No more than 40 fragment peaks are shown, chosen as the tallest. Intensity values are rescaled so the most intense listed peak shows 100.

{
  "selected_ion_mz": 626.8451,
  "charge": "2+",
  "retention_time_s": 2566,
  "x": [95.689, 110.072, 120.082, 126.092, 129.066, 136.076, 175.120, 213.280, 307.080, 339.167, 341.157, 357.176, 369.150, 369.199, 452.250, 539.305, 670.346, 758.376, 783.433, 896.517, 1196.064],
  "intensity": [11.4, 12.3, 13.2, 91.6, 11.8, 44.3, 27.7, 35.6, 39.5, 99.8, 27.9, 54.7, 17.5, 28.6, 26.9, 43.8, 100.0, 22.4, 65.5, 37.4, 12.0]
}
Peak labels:
y1 +R: 175.120
y3 +GH: 369.199
y5 +GI: 539.305
y6 +M: 670.346
y7 +I: 783.433
y8 +L: 896.517
b3 +EGK(ac): 357.176
b3-H2O: 339.167
b4-H2O: 452.250
imm. H: 110.072
imm. K(ac)-NH3: 126.092
Proposed peptide: EGK(ac)LIMGIGHR, 98%
Modified residues: acetylation on K3
Theoretical neutral mass: 1251.6758 Da
Error: -0.1 ppm
From protein: ATP-citrate synthase (ACLY, P53396)
Neutral mass: 1251.676 Da
Residues whose order the peaks leave open: E1-K3, G7-I8, G9-H10

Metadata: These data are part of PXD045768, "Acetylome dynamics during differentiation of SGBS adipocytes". In terms of species, the sample is from Homo sapiens. Sample details: strain: SGBS; material: differentiating adipocytes (cells); treatment: adipogenic differentiation; extract: acetyl-lysine immunoaffinity enriched peptides. Peptides were generated by digestion with trypsin. Measured on Q Exactive HF.